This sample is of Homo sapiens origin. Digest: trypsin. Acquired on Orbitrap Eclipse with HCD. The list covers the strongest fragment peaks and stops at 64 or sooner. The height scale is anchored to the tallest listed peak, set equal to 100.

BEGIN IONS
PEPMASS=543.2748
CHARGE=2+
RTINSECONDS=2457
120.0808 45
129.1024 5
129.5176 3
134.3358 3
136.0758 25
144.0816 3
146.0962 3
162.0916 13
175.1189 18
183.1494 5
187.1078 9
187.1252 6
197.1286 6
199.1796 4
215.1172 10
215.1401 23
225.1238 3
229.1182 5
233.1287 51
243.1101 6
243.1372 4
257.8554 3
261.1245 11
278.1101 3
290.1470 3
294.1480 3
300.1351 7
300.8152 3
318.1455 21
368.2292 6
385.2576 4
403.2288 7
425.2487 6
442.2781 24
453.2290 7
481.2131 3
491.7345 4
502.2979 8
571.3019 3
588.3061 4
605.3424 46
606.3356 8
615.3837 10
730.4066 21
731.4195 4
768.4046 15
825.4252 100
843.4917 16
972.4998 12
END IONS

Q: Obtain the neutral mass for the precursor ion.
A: In daltons, 1084.535, from (m/z − 1.00728) × 2.

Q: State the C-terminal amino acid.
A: The residue is arginine (R).

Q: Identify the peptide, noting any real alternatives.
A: [Acetyl]-AFGYYGPLR
ID confidence: 85%
Alternatives: none

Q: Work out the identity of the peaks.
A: imm F at 120.0808, imm Y at 136.0758, y1 at 175.1189, a2 at 233.1287, b2-H2O at 243.1101, b2 at 261.1245, a3 at 290.1470, b3-H2O at 300.1351, b3 at 318.1455, y3-NH3 at 368.2292, y3 at 385.2576, y4-NH3 at 425.2487, y4 at 442.2781, b4 at 481.2131, y5 at 605.3424, y6 at 768.4046, y7 at 825.4252, y8 at 972.4998

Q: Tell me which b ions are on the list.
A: b2, b3 and b4.